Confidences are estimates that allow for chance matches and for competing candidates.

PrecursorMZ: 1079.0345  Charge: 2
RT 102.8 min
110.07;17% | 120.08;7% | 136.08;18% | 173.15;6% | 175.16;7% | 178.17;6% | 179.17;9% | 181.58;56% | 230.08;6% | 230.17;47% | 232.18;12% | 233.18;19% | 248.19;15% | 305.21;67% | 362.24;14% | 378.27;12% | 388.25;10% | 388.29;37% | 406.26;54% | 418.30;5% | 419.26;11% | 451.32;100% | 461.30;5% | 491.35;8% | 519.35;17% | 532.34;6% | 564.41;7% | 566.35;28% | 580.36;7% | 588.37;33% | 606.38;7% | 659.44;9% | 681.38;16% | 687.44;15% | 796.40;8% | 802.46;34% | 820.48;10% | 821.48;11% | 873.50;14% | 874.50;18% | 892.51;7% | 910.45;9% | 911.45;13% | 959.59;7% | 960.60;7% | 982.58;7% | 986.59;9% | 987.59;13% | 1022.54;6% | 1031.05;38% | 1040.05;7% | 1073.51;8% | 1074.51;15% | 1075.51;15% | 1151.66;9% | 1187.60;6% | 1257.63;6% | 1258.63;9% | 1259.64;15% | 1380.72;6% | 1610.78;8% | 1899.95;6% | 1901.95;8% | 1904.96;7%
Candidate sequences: {"[TMTpro]-TIS[Phospho]VDALYNDDDK[TMTpro]": "very strong, 99%"}
Mods: a TMTpro tag on the N-terminus, phosphorylation on S3 and a TMTpro tag on K13
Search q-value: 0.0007
From protein: Sodium/hydrogen exchanger (PF3D7_1303500, Q8IET0)
Neutral mass: 2156.054 Da
Residues the ladder does not order: S3-D5, A6-L7
Matched peaks: 136.08: imm(Y); 305.21: cleaved tag; 378.27: a1; 406.26: b1; 451.32: y1; 491.35: a2; 519.35: b2; 566.35: y2; 588.37: b3-H3PO4; 681.38: y3; 687.44: b4-H3PO4; 796.40: y4; 802.46: b5-H3PO4; 873.50: b6-H3PO4; 910.45: y5; 986.59: b7-H3PO4; 1073.51: y6; 1257.63: y8; 1258.63: y8 13C

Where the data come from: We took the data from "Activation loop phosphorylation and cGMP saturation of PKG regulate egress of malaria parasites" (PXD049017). Sample: Plasmodium falciparum 3D7. The sample: strain: 3D7; material: schizonts; treatment: compound 2 for 2 h then washout for 15 min; extract: phosphopeptides (SMOAC TiO2 and Fe-NTA), high pH reversed-phase fraction; tmt mix: PKG-GFP control, pkg T695A and pkg T695E lines (rapamycin treated), 3 biological x 2 technical replicates; fraction: 4. Enzymatic digestion was performed using trypsin. Measured on Orbitrap Eclipse (HCD).